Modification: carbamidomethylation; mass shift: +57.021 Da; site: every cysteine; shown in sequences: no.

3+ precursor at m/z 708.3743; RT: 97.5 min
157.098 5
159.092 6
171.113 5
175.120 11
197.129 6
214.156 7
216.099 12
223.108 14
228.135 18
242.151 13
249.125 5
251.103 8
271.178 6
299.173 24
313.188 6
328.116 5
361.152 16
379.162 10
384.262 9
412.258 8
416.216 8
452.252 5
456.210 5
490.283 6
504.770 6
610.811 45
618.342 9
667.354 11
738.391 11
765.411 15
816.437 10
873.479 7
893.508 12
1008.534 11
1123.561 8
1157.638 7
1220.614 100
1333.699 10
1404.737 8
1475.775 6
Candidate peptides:
  YSQLGVAALPDDKFQALMR (prob. 99%)
Modifications: none | Molecular formula: C95H151N25O28S | Error: +6.1 ppm | Matched intensity: 86% | Backbone bonds with an ion: 14 of 18 | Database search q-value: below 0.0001 | Neutral mass: 2122.101 Da | Order taken from the database: Y1-S2, G5-V6, A16-M18
Annotated peaks:
ion	m/z
y10	1220.614
y10++	610.811
internal QLG	299.173
internal GVA	228.135
b3-H2O	361.152
y6	765.411
a2	223.108
internal QL	242.151
y7	893.508
internal SQ	216.099
y8	1008.534
y13++	738.391
y1	175.120
y11++	667.354
y15++	816.437
y11	1333.699
b3	379.162
y5	618.342
b2	251.103
y9	1123.561
y12	1404.737
internal QL-CO	214.156
y8++	504.770
y13	1475.775
internal QAL	313.188
y4	490.283
internal GV	157.098
internal PDD	328.116
internal LG	171.113
internal PDDK	456.210

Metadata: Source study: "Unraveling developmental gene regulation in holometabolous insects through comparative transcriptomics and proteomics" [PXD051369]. The sample was sourced from Bombyx mori. Sample details: material: whole animal; time: pupa, day 3 post-pupation; stage: pupa. enzyme=trypsin. Acquisition details: instrument Orbitrap Exploris 480, fragmentation HCD.